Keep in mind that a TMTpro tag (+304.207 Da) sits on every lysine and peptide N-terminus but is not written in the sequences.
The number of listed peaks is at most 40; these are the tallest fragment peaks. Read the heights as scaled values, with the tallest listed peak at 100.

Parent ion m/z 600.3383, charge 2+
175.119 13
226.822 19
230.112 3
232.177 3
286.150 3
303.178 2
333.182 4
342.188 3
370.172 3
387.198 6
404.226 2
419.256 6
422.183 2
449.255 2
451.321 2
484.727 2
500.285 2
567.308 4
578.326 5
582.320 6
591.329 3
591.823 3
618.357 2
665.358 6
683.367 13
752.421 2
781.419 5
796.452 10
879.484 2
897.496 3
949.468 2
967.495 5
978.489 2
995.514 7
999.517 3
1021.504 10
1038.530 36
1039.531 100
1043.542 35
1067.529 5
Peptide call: NYTITQR
Assignment confidence: 0.99
Formula: C46[13C]7H87N13[15N]2O16 | Explained intensity: 25%
Fragment annotation: y1 at 175.119 | y2-NH3 at 286.150 | y2 at 303.178 | y3-NH3 at 387.198 | y3 at 404.226 | b1 at 419.256 | y4-NH3 at 500.285 | b2 at 582.320 | p-H2O++ at 591.329 | p-NH3++ at 591.823 | y5 at 618.357 | b3-H2O at 665.358 | b3 at 683.367 | y6 at 781.419 | b4 at 796.452 | b5-H2O at 879.484 | b5 at 897.496

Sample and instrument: The proteins had been digested by trypsin. The instrument in this experiment was Orbitrap Fusion Lumos.